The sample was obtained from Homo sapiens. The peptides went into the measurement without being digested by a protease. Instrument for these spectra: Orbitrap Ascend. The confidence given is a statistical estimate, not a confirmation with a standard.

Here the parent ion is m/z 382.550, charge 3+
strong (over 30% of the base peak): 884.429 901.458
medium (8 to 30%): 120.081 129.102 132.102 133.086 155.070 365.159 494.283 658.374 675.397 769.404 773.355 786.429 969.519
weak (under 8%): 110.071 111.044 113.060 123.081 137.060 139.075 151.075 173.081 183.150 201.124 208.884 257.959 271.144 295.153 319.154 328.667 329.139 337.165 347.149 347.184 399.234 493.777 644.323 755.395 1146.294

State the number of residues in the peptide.
Length: 9 residues.

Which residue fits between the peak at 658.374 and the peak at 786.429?
The gap comes to 128.055. The residue that fits is glutamine (Q), residue mass 128.059.

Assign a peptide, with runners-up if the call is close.
* KERMLQDLL (near certain, 98%)

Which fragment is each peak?
132.10 y1
658.37 b5
769.40 b6-NH3
786.43 b6
884.43 b7-NH3
901.46 b7